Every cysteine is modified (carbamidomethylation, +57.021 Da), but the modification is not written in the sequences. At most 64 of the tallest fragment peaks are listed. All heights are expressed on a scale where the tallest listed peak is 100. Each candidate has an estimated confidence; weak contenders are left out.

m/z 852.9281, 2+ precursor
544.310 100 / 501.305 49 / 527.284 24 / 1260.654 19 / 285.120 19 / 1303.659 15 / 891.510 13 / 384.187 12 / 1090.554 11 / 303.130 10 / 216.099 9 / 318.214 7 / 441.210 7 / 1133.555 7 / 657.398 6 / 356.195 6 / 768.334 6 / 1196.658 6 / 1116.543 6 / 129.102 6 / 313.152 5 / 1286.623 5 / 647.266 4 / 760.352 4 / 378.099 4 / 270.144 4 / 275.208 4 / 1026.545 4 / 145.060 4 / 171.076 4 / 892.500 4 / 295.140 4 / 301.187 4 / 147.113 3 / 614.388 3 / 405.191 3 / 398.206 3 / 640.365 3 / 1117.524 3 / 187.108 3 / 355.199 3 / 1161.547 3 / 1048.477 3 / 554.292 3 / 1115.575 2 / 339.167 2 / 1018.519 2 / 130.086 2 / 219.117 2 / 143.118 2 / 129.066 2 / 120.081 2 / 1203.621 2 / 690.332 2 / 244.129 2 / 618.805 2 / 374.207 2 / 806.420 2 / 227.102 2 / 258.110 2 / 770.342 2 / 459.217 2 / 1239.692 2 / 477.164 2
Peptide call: SGASVGIDDM[Oxidation]VIPEK[Carbamyl]K (90%)
Calculated monoisotopic mass: 1703.8400 Da
Mass error: +1.0 ppm
Bond coverage: 11 of 15
Protein's organism: Enterobacter cloacae
Order taken from the database: S1-G2, D9-V11, P13-E14
What each peak is:
147.11 y_1
318.21 y_2
544.31 y_4
657.40 y_5
1018.52 y_8
1133.56 y_9
1303.66 y_11
145.06 b_2
216.10 b_3
303.13 b_4
459.22 b_6
1048.48 b_11
1161.55 b_12
129.10 y_1-H2O
130.09 y_1-NH3
301.19 y_2-NH3
527.28 y_4-NH3
640.37 y_5-NH3
1116.54 y_9-NH3
1286.62 y_11-NH3
285.12 b_4-H2O
384.19 b_5-H2O
441.21 b_6-H2O
554.29 b_7-H2O
129.07 int GA
187.11 int SV
227.10 int PE
244.13 int SVG
378.10 int DDM[Oxidation]
398.21 int PEK[Carbamyl]
477.16 int DDM[Oxidation]V

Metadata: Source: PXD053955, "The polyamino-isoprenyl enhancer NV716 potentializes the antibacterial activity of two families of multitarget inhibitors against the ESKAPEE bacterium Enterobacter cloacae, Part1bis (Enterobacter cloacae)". The sample was prepared from Enterobacter cloacae. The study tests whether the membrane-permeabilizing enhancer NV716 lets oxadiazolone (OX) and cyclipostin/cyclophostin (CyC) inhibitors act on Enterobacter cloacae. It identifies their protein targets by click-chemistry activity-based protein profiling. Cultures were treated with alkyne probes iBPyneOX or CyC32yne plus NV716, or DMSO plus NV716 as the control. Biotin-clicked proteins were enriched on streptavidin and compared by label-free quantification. Conditions of this sample: strain: ATCC 23355; material: cell lysate; extract: streptavidin enrichment of click-labelled proteins. Proteins were cut into peptides with trypsin. Acquired on Q Exactive Plus. Multiply charged fragments may be listed at their singly charged m/z, since the data were charge-deconvoluted.